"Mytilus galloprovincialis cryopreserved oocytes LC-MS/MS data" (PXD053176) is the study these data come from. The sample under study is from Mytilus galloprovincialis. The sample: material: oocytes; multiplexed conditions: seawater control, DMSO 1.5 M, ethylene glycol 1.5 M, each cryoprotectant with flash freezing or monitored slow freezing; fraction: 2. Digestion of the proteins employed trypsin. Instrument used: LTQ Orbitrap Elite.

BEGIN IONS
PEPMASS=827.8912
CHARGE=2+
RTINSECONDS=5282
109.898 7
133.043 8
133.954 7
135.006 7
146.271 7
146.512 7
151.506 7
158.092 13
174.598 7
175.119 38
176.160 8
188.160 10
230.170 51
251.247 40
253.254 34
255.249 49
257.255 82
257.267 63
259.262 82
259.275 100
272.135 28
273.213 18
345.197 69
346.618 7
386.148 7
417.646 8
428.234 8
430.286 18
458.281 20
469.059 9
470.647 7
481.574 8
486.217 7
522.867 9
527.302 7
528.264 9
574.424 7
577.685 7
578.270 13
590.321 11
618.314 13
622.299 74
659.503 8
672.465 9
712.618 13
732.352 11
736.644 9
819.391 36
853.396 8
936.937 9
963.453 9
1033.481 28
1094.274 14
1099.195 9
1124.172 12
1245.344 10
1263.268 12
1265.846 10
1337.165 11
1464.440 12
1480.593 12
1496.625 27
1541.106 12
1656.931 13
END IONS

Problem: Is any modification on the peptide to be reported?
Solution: Yes, record a TMT 6/10/11-plex tag on the N-terminus and carbamidomethylation on C3.

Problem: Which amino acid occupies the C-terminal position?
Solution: Arginine (R)

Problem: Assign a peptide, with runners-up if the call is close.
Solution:
  [TMT6plex]-DIC[Carbamidomethyl]NSVDTTMNR - confident, 99%

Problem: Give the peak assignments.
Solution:
622.299 → y5
345.197 → b1
230.170 → cleaved tag
175.119 → y1
819.391 → b5
272.135 → y2-17
1033.481 → b7
458.281 → b2
430.286 → a2
618.314 → b3
158.092 → y1-17
590.321 → a3
732.352 → b4
133.043 → imm C(cam)